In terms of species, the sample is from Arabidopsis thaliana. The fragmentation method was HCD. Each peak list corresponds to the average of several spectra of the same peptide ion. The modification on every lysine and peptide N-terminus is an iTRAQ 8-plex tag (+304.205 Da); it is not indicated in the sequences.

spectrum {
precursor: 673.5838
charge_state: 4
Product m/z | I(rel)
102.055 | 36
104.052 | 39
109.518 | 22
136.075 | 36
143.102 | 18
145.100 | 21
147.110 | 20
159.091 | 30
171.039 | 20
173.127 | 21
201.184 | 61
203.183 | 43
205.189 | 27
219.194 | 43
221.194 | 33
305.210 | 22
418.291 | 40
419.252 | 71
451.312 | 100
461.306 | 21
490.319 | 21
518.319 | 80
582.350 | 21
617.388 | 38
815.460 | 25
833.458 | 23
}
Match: NVVESLEAMNEEEAMEMK (highly likely)
Molecular formula: C98[13C]14H187N27[15N]2O40S3
Monoisotopic mass: 2690.3063 Da
Share of listed intensity explained: 51%
Source protein: Glycine--tRNA ligase, mitochondrial 1 (At1g29880, O23627)
Fragment ions: 451.312 -> y1, 582.350 -> y2, 419.252 -> b1, 518.319 -> b2, 617.388 -> b3, 833.458 -> b5, 815.460 -> b5-H2O, 490.319 -> a2, 102.055 -> Imm-E, 104.052 -> Imm-M, 305.210 -> cleaved tag